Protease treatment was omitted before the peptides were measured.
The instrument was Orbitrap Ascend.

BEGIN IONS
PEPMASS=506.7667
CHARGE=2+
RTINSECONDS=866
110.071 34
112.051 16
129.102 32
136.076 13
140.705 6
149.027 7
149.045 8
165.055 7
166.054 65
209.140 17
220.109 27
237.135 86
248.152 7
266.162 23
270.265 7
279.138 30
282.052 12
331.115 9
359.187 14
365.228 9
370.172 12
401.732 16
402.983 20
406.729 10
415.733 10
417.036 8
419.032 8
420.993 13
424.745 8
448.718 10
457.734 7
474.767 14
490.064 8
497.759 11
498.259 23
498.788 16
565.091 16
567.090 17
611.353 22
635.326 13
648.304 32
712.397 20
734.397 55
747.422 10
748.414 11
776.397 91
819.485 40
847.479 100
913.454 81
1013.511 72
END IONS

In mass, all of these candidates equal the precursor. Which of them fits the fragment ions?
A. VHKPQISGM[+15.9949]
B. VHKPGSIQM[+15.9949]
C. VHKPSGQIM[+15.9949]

Choice C (VHKPSGQIM[+15.9949]).

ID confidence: almost certain
Ions assigned:
* 166.054 = y1
* 279.138 = y2
* 648.304 = y6
* 776.397 = y7
* 913.454 = y8
* 237.135 = b2
* 365.228 = b3
* 734.397 = b7
* 847.479 = b8
* 712.397 = y7-CH4SO
* 448.718 = y8-NH3++
* 359.187 = b7-NH3++
* 415.733 = b8-NH3++
* 209.140 = a2
* 819.485 = a8
* 474.767 = p-CH4SO++
* 497.759 = p-H2O++
* 498.259 = p-NH3++
* 266.162 = internal-HK
* 370.172 = internal-PSGQ
* 110.071 = H immonium